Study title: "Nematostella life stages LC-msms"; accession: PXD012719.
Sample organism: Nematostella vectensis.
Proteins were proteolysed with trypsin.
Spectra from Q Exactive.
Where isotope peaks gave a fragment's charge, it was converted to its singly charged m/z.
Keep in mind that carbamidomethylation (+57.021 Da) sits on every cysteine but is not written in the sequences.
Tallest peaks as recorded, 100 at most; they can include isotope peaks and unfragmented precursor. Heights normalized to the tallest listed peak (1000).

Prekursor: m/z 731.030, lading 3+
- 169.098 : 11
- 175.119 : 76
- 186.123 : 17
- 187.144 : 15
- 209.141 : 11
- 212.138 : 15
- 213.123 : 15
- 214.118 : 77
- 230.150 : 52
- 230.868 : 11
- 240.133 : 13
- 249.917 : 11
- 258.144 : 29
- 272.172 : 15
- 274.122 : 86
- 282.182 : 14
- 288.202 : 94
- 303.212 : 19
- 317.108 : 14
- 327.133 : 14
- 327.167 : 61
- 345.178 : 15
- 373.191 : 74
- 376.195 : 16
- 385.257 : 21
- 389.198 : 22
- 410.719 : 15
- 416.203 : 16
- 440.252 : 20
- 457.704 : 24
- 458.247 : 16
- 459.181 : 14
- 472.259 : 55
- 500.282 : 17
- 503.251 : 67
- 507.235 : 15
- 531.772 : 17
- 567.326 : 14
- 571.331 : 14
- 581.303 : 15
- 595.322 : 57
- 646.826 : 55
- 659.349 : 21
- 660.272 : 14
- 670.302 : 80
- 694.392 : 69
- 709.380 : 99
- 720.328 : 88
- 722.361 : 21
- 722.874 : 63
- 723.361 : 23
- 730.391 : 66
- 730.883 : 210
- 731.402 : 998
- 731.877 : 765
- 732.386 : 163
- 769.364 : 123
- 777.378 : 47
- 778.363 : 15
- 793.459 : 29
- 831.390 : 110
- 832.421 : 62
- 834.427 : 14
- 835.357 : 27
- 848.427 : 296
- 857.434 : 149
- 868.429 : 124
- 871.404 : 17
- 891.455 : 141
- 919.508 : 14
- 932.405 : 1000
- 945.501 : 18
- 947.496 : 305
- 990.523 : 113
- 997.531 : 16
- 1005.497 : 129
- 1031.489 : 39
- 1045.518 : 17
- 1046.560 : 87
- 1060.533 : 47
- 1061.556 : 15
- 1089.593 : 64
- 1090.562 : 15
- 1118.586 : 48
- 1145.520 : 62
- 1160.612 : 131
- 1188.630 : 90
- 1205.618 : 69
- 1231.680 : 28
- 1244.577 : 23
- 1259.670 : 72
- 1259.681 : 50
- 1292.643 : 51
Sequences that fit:
#1 LRTEYNAVVNVPDTNSNER: secure
Modifications: none | Elemental formula: C91H147N29O34 | Monoisotopic mass: 2190.0665 Da | Share of listed intensity explained: 33% | Backbone bonds with an ion: 11 of 18 | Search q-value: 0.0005 | Protein match: K Homology domain-containing protein (NEMVEDRAFT_v1g170326, A7SGC0) | Residues: 78-96 | Protein's organism: Nematostella vectensis
Fragment annotation: 175.119 = y_1, 186.123 = b_3^2, 214.118 = VN internal, 389.198 = b_6^2, 416.203 = b_7-NH3^2, 457.704 = y_8-H2O^2, 500.282 = b_4, 507.235 = y_9-H2O^2, 720.328 = y_6, 831.390 = b_7-NH3, 835.357 = y_7, 848.427 = b_7, 932.405 = y_8, 947.496 = b_8, 1046.560 = b_9, 1145.520 = y_10, 1160.612 = b_10, 1231.680 = a_11, 1244.577 = y_11, 1259.670 = b_11